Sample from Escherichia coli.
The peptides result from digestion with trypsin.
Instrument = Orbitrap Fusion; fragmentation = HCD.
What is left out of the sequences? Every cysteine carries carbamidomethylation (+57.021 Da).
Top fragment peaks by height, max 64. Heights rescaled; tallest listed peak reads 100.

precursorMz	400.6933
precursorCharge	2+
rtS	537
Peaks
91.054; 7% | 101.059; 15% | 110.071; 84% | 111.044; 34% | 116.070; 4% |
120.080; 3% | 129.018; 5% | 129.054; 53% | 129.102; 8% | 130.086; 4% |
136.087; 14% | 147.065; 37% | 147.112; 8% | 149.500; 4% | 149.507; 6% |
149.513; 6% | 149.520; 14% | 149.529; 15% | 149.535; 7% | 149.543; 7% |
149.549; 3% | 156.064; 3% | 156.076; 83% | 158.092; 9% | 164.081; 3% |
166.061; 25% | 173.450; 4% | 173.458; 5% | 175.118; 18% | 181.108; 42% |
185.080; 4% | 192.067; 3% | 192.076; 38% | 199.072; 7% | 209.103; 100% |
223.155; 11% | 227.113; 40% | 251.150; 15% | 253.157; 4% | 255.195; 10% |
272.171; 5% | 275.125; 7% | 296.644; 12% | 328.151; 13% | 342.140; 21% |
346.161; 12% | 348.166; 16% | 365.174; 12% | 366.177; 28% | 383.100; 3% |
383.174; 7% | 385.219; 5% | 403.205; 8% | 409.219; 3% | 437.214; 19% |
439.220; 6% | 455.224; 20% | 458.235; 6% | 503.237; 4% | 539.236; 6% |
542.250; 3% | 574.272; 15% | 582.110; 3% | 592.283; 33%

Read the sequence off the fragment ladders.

The uncharged mass of the precursor at m/z 400.6933 (2+) is 799.372 Da.

Start at 19.018 (water plus a proton) and follow the y series from the C-terminus:
y1 156.076: +137.058 = H
y2 227.113: +71.037 = A
y3 342.140: +115.027 = D
y4 455.224: +113.084 = L/I
y5 592.283: +137.059 = H
From the last y ion to the whole peptide (MH+): 208.10 = a gap (could be A + H, in either order)

The b series is read from the N-terminus and starts from a proton (1.007):
b2 209.103: +208.096 = a gap (could be A + H, in either order)
b3 346.161: +137.058 = H
b5 574.272: +228.111 = a gap (could be D + L/I, or E + V, or M + P, in either order)
Final b -> MH+ less water: 208.10 = a gap (could be A + H, in either order)

These steps get as far as [208.096 Da]HLDAH, leaving the gaps open. Any L could be I.

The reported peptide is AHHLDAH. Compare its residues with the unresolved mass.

208.096: AH, 208.096 by calculation
Calculated mass 799.373 Da; observed 799.372 Da.

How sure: 0.99
Assignments: imm(H) at 110.071 | y1 at 156.076 | a2 at 181.108 | b2 at 209.103 | int(HL-CO) at 223.155 | y2 at 227.113 | int(HL) at 251.150 | int(HH) at 275.125 | y5^2 at 296.644 | b3-H2O at 328.151 | y3 at 342.140 | b3 at 346.161 | y6^2 at 365.174 | int(HLD) at 366.177 | y4-H2O at 437.214 | y4 at 455.224 | int(HHLD) at 503.237 | b5 at 574.272 | y5 at 592.283